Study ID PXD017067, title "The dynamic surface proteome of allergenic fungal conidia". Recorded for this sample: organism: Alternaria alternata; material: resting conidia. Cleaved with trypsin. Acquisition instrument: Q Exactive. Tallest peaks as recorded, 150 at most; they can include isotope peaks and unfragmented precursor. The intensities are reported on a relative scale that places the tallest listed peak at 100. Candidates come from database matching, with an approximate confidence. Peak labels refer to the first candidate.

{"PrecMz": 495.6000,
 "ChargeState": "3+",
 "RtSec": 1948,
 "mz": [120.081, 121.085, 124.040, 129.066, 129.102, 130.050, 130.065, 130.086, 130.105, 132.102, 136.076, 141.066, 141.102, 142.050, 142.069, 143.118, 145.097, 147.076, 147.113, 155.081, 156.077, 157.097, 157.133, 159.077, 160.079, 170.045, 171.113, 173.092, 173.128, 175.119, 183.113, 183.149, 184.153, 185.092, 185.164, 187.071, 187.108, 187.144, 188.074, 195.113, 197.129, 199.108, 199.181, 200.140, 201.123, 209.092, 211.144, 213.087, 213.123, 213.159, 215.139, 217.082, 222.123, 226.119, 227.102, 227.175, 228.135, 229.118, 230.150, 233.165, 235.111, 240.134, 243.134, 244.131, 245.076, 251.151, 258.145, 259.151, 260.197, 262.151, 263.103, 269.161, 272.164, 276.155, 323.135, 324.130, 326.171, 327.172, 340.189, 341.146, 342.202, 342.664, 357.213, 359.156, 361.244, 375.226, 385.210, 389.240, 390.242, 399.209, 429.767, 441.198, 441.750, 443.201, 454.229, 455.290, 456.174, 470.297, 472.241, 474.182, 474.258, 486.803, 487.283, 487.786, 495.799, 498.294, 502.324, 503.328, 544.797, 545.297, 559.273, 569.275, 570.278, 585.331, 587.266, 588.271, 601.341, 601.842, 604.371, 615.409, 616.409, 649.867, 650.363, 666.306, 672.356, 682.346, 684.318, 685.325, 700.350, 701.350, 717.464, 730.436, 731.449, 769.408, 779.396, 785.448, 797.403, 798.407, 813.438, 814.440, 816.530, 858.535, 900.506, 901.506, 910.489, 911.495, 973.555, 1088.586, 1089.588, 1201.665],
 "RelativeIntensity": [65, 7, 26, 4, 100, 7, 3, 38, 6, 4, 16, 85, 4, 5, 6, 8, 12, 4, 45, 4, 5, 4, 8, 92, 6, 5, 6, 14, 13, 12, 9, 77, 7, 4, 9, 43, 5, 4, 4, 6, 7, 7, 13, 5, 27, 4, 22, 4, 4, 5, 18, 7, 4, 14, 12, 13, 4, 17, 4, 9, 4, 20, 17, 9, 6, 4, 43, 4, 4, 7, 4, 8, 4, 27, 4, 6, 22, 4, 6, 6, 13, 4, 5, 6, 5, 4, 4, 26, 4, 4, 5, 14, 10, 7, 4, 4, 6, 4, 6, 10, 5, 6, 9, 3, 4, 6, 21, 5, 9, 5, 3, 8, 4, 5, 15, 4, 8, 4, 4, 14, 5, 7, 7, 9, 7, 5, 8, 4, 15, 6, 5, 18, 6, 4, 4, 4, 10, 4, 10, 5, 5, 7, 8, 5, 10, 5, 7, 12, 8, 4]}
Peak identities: y_1+ +K = 147.11 | y_2+ +E = 276.16 | y_3+ +L = 389.24 | y_4+ +L = 502.32 | y_5+ +L = 615.41 | y_6+ +D = 730.44 | y_7+ +K = 858.54 | y_7++ = 429.77 | y_8+ +D = 973.56 | y_8++ = 487.28 | y_9+ +D = 1088.59 | y_9++ = 544.80 | y_10+ +L = 1201.67 | y_10++ = 601.34 | y_11++ +P = 649.87 | b_2+ +GE = 187.07 | y_1-H2O+ = 129.10 | y_1-NH3+ = 130.09 | y_2-H2O+ = 258.15 | a_2+ = 159.08 | internal PLD = 326.17 | internal EPL = 340.19 | internal DLL = 342.20 | internal KDL = 357.21 | internal DDK = 359.16 | internal PLDD = 441.20 | internal DLLL = 455.29 | internal KDLL = 470.30 | internal LDDK = 472.24 | internal DDKD = 474.18 | internal PLDDKD = 684.32 | a_2+ isotope = 160.08 | b_2+ isotope = 188.07 | y_2-H2O+ isotope = 259.15 | internal PLD isotope = 327.17 | y_3+ isotope = 390.24 | y_8++ isotope = 487.79 | y_4+ isotope = 503.33 | y_9++ isotope = 545.30 | y_10++ isotope = 601.84 | y_5+ isotope = 616.41 | y_11++ isotope = 650.36 | internal PLDDKD isotope = 685.33 | y_9+ isotope = 1089.59
Putative peptide: GEPLDDKDLLLEK
Match probability: 99%
PTMs: none
Mass error: +0.8 ppm